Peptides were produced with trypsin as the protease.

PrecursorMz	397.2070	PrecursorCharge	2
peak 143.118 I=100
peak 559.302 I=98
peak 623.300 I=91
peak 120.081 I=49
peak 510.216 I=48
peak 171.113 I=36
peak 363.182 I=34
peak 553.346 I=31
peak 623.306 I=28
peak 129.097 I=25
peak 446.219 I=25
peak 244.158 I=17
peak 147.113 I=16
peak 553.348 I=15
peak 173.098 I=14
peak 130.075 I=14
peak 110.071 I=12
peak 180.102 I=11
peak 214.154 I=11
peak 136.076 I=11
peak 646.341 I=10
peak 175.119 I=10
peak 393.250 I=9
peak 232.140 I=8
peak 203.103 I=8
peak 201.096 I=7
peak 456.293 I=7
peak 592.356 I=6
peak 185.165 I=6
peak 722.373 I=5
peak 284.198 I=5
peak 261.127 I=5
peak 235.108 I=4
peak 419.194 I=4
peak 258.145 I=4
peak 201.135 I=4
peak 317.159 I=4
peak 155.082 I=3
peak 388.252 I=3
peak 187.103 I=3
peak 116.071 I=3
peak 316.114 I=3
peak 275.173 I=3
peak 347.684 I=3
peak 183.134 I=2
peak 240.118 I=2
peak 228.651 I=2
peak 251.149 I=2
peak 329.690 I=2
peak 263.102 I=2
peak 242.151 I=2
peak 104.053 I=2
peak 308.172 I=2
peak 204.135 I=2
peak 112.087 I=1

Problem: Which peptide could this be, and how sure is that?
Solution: AVLM[Oxidation]MGR
Reliability: strong

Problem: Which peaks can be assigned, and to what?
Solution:
  175.119 y1
  232.140 y2
  363.182 y3
  510.216 y4
  623.300 y5
  722.373 y6
  171.113 b2
  284.198 b3
  446.219 y4-CH4SO
  559.302 y5-CH4SO
  143.118 a2
  261.127 int(LM[Oxidation])
  104.053 Imm-M
  112.087 Imm-R-NH3

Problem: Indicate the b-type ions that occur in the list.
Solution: b2 and b3.

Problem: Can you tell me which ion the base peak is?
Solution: m/z 143.118 = a2; the first 2 residues (AV), charge 1+, minus CO.